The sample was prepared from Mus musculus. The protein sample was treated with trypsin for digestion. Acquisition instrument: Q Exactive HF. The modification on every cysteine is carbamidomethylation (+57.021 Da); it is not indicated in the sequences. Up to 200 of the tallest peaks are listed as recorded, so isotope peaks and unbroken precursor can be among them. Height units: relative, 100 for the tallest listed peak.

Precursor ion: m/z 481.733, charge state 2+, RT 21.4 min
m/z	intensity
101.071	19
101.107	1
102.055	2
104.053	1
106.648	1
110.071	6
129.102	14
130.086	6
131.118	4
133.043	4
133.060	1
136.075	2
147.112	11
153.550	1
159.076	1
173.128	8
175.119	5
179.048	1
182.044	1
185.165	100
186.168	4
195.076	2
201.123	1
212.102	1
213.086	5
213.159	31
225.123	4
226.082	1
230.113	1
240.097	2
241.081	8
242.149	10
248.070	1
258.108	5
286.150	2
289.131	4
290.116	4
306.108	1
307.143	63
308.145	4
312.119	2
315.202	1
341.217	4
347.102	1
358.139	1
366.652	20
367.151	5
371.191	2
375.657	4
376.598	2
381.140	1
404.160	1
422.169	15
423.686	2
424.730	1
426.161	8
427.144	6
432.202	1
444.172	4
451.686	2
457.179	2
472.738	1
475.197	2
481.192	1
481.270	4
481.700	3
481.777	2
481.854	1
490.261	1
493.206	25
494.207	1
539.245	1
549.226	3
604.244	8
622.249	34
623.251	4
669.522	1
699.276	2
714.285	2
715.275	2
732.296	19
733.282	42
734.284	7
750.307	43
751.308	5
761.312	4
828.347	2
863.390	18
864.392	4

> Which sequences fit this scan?
VLQEAN[+0.9840]CK (prob. 99%)

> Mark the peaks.
185.165 a2, 307.143 y2, 750.307 y6, 733.282 y6-NH3, 622.249 y5, 213.159 b2, 493.206 y4, 366.652 y6-H2O++, 732.296 y6-H2O, 101.071 imm. Q, 863.390 y7, 422.169 y3, 129.102 y1-H2O, 147.112 y1, 242.149 LQ internal, 604.244 y5-H2O, 734.284 y6-NH3 13C, 130.086 y1-NH3, 258.108 QE internal, 751.308 y6 13C, 367.151 y6-H2O++ 13C, 133.043 imm. C(cam), 444.172 QEAN[+0.9840] internal, 186.168 a2 13C, 623.251 y5 13C, 375.657 y6++, 864.392 y7 13C, 290.116 y2-NH3, 308.145 y2 13C, 341.217 b3, 289.131 y2-H2O, 102.055 imm. E, 240.097 QE-H2O internal, 475.197 y4-H2O, 371.191 LQE internal, 423.686 y7-NH3++, 404.160 y3-H2O, 347.102 AN[+0.9840]C internal, 230.113 QE-CO internal, 494.207 y4 13C, 432.202 y7++, 101.107 imm. K

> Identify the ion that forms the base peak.
You are looking at a2 at m/z 185.165, which corresponds to the first 2 residues (VL), charge 1+, minus CO.

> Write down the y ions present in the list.
y1, y2, y3, y4, y5, y6 and y7.

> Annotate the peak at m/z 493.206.
The ion at m/z 493.206 is y4, corresponding to the last 4 residues (ANCK), charge 1+.